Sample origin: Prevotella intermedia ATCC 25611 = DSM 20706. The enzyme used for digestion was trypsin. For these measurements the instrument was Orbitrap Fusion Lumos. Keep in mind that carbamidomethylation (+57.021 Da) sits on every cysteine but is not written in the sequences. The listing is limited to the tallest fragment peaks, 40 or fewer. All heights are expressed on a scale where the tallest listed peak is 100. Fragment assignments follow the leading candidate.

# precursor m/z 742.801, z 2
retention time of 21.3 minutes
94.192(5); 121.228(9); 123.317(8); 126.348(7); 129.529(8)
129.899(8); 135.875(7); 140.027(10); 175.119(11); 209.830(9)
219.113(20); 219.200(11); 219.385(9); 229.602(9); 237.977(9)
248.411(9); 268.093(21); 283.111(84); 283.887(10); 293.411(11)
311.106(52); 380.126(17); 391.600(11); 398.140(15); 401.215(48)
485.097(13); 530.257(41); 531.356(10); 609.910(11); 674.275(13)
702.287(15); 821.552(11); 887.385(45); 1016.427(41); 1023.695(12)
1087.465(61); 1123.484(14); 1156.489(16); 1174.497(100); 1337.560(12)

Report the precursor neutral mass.
Evaluating 2 × (m/z − 1.00728) gives 1483.587 Da.

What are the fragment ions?
175.12  y1 +R
401.22  y3 +PE
530.26  y4 +E
887.39  y7 +NQD
1016.43  y8 +E
1087.47  y9 +A
1174.50  y10 +S
1337.56  y11 +Y
311.11  b2 +M[+15.9949]Y
398.14  b3 +S
1156.49  y10-H2O
380.13  b3-H2O
283.11  a2

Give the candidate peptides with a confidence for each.
M[+15.9949]YSAENQDEPER, probability 0.99

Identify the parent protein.
DNA Pol III Epsilon Chain (PI172_1960, A0AAD1BJZ5), residues 193 to 204 (other genes whose proteins hold it: 5).

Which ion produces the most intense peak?
m/z 1174.497 is due to y10, that is, the last 10 residues (SAENQDEPER), charge 1+.